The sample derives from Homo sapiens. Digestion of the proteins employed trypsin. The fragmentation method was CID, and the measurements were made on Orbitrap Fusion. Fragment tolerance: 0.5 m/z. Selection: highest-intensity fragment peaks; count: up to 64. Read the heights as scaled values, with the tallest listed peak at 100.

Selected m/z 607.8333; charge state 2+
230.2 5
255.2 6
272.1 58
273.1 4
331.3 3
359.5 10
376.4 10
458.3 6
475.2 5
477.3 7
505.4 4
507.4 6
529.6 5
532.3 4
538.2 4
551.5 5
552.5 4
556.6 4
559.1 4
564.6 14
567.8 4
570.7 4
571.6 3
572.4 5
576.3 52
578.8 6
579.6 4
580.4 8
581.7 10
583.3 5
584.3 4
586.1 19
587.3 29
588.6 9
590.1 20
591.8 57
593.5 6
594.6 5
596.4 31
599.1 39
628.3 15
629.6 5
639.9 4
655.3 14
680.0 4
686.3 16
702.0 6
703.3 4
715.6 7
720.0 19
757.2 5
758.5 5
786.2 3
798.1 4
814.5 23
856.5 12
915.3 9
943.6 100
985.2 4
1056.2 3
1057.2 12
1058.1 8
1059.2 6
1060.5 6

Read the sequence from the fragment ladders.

Precursor m/z = 607.8333, charge = 2+, neutral mass = 1213.652 Da.

The y series is read from the C-terminus and starts from water plus a proton (19.018):
y2 272.1: +253.1 = a gap that fits P + R (order open)
y(n) 628.3: +356.2 = residues not identified by this step
y(n) 856.5: +228.2 = a gap that fits D + L/I, or E + V, or M + P, or N + N (order open)
Last y ion to whole peptide (MH+): 358.2 = E with the terminal +229.16

Here is the b series, read from the N-terminus and starting from a proton (1.007):
b2 458.3: +457.3 = a gap that fits D + L/I, or E + V, or M + P, or N + N, after taking off the terminal +229.16 (order open)
b3 587.3: +129.0 = E
b4 686.3: +99.0 = V
b5 814.5: +128.2 = Q
b6 943.6: +129.1 = E
From the final b ion to the whole peptide (MH+ minus water): 253.0 = a gap that fits P + R (order open)

Joining the ladders at b 458.3 and y 856.5: 99.1 = V

Sequence with mass gaps: [+229.1629]-EVEVQE[253.1].

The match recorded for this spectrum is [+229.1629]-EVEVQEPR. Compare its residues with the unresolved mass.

253.1 = PR (calculated 253.154)
Calculated mass 1213.651 Da; observed 1213.652 Da.

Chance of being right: 99%
Matched peaks: 272.1 = y2 | 628.3 = y5 | 856.5 = y7 | 458.3 = b2 | 587.3 = b3 | 686.3 = b4 | 814.5 = b5 | 943.6 = b6 | 255.2 = y2-NH3 | 331.3 = a1 | 599.1 = precursor-H2O^2+